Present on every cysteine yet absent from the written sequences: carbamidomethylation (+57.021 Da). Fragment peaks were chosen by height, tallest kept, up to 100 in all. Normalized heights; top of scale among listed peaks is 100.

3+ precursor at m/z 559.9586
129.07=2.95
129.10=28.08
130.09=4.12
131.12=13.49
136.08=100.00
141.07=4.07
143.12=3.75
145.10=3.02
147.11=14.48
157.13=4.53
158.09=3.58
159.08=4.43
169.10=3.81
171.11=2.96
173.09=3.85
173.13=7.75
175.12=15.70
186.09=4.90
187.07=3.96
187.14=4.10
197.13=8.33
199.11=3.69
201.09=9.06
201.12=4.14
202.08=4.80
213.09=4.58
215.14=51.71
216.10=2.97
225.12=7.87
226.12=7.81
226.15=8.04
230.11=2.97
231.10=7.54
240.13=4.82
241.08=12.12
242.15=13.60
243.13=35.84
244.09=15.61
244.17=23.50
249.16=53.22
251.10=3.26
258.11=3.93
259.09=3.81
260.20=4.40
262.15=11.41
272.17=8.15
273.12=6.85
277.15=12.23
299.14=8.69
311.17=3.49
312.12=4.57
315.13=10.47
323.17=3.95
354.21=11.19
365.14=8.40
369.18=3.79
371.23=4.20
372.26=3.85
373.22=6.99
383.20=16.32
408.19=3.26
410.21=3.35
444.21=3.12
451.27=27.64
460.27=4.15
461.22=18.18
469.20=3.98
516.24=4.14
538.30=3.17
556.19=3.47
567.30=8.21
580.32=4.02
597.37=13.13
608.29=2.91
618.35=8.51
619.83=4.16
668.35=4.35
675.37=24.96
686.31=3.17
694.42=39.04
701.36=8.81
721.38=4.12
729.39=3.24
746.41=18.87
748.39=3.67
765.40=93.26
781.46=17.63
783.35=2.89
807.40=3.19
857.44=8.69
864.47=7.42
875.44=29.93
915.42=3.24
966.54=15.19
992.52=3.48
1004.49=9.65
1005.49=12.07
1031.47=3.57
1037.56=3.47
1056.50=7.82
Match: LYYSNAGQSPPQKPK, 0.99
Modified residues: none | Elemental formula: C76H116N20O23 | Share of listed intensity explained: 39% | Bonds covered: 10 of 14 | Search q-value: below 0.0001 | Protein: Uncharacterized protein (PANT1444_LOCUS10496, A0A7S0HM02) | Taxon: Phaeocystis antarctica
Fragment ions: 129.10 -> y1-H2O+ | 130.09 -> y1-NH3+ | 136.08 -> immonium Y | 147.11 -> y1+ | 226.15 -> y2-H2O+ | 242.15 -> y4-NH3++ | 244.17 -> y2+ | 249.16 -> a2+ | 273.12 -> internal SNA | 277.15 -> b2+ | 323.17 -> internal PPQ | 354.21 -> internal PQK | 365.14 -> internal YSN | 372.26 -> y3+ | 410.21 -> internal QSPP | 451.27 -> internal PPQK | 567.30 -> y11-H2O++ | 597.37 -> y5+ | 619.83 -> y12++ | 694.42 -> y6+ | 701.36 -> y13++ | 781.46 -> y7+ | 966.54 -> y9+ | 1037.56 -> y10+

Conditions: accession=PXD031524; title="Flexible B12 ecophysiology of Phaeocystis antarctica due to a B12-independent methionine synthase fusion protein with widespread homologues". Derived from Phaeocystis antarctica. enzyme=trypsin. Which instrument? Q Exactive.